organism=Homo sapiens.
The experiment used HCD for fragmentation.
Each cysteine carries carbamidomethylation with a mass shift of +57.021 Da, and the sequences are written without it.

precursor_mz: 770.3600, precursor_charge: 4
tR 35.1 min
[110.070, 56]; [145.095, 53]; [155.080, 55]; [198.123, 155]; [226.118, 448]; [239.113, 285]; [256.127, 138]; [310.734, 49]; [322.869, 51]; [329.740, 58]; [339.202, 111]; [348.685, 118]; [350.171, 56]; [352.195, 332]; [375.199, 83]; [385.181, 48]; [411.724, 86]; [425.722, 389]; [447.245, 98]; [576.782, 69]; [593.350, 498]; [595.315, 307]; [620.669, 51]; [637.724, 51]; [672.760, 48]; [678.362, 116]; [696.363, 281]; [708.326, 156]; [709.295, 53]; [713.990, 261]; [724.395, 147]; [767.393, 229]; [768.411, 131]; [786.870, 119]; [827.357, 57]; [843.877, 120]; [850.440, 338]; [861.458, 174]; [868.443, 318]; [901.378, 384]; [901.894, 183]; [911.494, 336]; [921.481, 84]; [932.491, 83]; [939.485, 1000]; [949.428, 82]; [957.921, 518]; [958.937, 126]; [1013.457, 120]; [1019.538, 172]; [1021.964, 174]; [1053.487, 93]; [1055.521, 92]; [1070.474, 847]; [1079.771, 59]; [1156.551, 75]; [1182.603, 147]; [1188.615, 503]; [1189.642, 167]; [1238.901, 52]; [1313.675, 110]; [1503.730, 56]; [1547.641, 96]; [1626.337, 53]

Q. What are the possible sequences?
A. (ac)-DRAPLTATAPQLDDEEMYSAHMPAHLR (0.99)

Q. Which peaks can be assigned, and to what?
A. imm(H) (110.070), internal PQ-CO (198.123), internal PQ (226.118), internal PQL (339.202), b6++ (348.685), b7-H2O++ (375.199), b3 (385.181), b8-H2O++ (425.722), y5 (593.350), b5 (595.315), b6-H2O (678.362), b6 (696.363), y18+++ (713.990), y6 (724.395), b7 (767.393), y14++ (843.877), b8-H2O (850.440), y7 (861.458), b8 (868.443), y15++ (901.378), a9 (911.494), b9-H2O (921.481), y8 (932.491), b9 (939.485), y16-NH3++ (949.428), y16++ (957.921), y17-NH3++ (1013.457), y9 (1019.538), y17++ (1021.964), y18++ (1070.474), y10 (1182.603)

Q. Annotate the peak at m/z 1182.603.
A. The peak at m/z 1182.603 is the ion y10, which here means the last 10 residues (YSAHMPAHLR), charge 1+.

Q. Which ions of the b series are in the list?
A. b3, b5, b6, b7, b8 and b9.

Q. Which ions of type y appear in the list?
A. y5, y6, y7, y8, y9, y10, y14, y15, y16, y17 and y18.